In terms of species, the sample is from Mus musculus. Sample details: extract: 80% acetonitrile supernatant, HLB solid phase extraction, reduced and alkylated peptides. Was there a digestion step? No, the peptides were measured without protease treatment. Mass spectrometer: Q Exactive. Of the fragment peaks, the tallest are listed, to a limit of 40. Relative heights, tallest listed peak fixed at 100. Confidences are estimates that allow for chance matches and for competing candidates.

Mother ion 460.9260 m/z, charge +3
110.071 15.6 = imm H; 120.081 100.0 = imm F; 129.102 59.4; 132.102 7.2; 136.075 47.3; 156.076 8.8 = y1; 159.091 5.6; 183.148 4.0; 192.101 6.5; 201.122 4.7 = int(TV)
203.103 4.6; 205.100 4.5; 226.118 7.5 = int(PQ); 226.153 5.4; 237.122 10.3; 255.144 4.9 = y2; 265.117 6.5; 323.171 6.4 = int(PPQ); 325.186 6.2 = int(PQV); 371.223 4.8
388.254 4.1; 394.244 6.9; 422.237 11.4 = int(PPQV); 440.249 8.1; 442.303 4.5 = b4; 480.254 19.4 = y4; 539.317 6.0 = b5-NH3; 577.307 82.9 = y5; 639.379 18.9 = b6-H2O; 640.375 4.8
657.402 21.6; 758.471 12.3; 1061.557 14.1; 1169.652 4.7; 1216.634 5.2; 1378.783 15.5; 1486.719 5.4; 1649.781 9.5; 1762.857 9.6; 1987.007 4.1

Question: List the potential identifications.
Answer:
* KITVNTFPPQVH	confident, 99%

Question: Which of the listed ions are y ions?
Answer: y1, y2, y4 and y5.

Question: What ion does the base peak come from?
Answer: m/z 120.081 represents imm F, namely the immonium ion of phenylalanine.

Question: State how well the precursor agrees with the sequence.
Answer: We calculate m/z 460.9260, so the error is 0.0 ppm.